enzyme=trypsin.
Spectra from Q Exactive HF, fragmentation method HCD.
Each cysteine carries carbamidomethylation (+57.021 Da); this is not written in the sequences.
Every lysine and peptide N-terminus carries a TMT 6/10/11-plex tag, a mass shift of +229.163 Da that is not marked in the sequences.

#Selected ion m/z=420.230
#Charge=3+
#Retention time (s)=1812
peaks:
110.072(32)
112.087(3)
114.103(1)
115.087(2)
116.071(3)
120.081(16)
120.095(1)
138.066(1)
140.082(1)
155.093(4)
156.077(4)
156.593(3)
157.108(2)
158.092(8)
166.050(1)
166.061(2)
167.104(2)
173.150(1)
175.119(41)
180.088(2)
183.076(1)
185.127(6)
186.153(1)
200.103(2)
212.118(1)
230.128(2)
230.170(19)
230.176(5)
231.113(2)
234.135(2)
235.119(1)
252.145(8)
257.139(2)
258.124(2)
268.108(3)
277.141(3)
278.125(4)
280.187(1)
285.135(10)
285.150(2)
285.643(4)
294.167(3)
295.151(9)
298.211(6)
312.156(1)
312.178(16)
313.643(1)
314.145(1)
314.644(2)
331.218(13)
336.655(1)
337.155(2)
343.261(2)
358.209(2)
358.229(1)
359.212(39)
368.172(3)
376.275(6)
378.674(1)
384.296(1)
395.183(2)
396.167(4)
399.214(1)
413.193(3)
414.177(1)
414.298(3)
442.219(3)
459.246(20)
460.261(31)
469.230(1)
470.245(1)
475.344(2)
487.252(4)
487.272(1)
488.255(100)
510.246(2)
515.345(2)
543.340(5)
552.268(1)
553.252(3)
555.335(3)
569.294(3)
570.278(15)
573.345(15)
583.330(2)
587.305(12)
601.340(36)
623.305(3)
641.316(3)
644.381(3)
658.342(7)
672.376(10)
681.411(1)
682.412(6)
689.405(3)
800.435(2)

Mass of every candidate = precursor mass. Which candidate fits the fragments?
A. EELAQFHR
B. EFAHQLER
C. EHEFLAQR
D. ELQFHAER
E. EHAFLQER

Candidate A. The matched b and y ions number 12 for A, 2 for B, 2 for C, 2 for D and 2 for E.

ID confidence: almost certain
Labelled peaks: 110.072 imm H, 112.087 imm R-17, 120.081 imm F, 156.593 y2^2, 157.108 y1-18, 158.092 y1-17, 175.119 y1, 185.127 int. LA, 200.103 int. AQ, 230.128 y3^2, 230.170 intact tag, 257.139 int. FH-28, 285.135 int. FH, 285.643 y4-17^2, 294.167 y2-18, 295.151 y2-17, 312.178 y2, 331.218 a1, 359.212 b1, 413.193 int. QFH, 442.219 y3-17, 459.246 y3, 460.261 a2, 470.245 b2-18, 488.255 b2, 569.294 y4-18, 570.278 y4-17, 573.345 a3, 583.330 b3-18, 587.305 y4, 601.340 b3, 641.316 y5-17, 644.381 a4, 658.342 y5, 672.376 b4, 800.435 b5